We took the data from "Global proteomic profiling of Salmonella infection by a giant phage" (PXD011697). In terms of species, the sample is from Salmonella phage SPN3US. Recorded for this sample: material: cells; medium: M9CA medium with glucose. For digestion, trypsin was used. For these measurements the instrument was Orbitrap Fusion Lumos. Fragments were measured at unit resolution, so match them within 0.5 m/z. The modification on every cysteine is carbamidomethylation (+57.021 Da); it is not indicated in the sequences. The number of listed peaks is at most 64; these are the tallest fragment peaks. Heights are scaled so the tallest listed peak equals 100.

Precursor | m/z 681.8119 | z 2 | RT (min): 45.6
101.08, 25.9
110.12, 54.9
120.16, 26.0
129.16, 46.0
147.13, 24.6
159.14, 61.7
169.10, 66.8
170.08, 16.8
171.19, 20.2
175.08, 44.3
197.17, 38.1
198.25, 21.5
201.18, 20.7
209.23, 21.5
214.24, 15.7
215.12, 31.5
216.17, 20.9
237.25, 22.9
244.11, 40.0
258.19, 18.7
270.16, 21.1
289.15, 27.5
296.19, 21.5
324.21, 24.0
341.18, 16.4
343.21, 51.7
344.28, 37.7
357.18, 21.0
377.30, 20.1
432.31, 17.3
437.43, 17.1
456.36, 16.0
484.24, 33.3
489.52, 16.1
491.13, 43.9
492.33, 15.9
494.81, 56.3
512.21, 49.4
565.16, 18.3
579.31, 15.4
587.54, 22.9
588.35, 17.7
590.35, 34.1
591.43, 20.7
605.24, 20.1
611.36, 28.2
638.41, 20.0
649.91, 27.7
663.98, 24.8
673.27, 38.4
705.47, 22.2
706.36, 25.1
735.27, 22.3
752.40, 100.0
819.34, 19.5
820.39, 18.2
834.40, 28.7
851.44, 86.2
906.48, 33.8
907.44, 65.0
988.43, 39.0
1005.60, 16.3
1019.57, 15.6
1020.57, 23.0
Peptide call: STWHVFNSDRN (0.99)
PTMs: none
Chemical formula: C59H83N19O19
From protein: Uncharacterized protein (SPN3US_0200, G5DEU3)
Location: 76-86
Protein's organism: Salmonella phage
Measured neutral mass: 1361.609 Da
Order taken from the database: T2-W3, S8-D9, R10-N11
Assigned peaks:
101.08, 25.9 none
110.12, 54.9 imm(H)
120.16, 26.0 imm(F)
129.16, 46.0 none
147.13, 24.6 none
159.14, 61.7 imm(W)
169.10, 66.8 none
170.08, 16.8 none
171.19, 20.2 b_2-18
175.08, 44.3 none
197.17, 38.1 none
198.25, 21.5 none
201.18, 20.7 none
209.23, 21.5 none
214.24, 15.7 none
215.12, 31.5 none
216.17, 20.9 none
237.25, 22.9 none
244.11, 40.0 none
258.19, 18.7 none
270.16, 21.1 none
289.15, 27.5 y_2
296.19, 21.5 none
324.21, 24.0 none
341.18, 16.4 none
343.21, 51.7 none
344.28, 37.7 none
357.18, 21.0 b_3-18
377.30, 20.1 none
432.31, 17.3 none
437.43, 17.1 none
456.36, 16.0 none
484.24, 33.3 a_4
489.52, 16.1 none
491.13, 43.9 y_4
492.33, 15.9 none
494.81, 56.3 y_8^2
512.21, 49.4 b_4
565.16, 18.3 none
579.31, 15.4 none
587.54, 22.9 none
588.35, 17.7 none
590.35, 34.1 none
591.43, 20.7 none
605.24, 20.1 y_5
611.36, 28.2 b_5
638.41, 20.0 y_10^2
649.91, 27.7 none
663.98, 24.8 none
673.27, 38.4 none
705.47, 22.2 none
706.36, 25.1 none
735.27, 22.3 y_6-17
752.40, 100.0 y_6
819.34, 19.5 none
820.39, 18.2 none
834.40, 28.7 y_7-17
851.44, 86.2 y_7
906.48, 33.8 none
907.44, 65.0 none
988.43, 39.0 y_8
1005.60, 16.3 none
1019.57, 15.6 none
1020.57, 23.0 none